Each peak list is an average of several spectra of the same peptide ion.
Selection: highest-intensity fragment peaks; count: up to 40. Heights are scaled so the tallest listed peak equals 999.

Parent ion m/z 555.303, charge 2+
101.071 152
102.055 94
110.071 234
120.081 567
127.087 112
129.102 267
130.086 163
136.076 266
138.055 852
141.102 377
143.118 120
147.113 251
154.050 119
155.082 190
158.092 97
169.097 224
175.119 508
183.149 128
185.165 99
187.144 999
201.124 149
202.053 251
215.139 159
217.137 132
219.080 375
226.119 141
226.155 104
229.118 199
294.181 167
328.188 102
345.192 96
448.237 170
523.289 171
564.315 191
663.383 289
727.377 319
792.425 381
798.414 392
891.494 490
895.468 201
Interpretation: TLPAGFTQFK, probability 99%
Formula: C53H80N12O14
Theoretical neutral mass: 1108.5917 Da
Explained intensity: 40%
Backbone bonds with an ion: 6 of 9
Source protein: Probable L,D-transpeptidase YnhG (ynhG, P76193)
Taxon: Escherichia coli
Residues whose order the peaks leave open: T1-L2, G5-F6, T7-Q8
Peak labels:
ion	m/z
Imm-Q	101.071
Imm-F	120.081
y(1)-H2O	129.102
y(1)-NH3	130.086
y(1)	147.113
a(2)	187.144
b(2)	215.139
PAG internal	226.119
y(2)	294.181
y(8)^2	448.237
y(4)	523.289
y(6)	727.377
y(7)	798.414
y(8)	895.468

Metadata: organism=Escherichia coli. Fragmentation by HCD.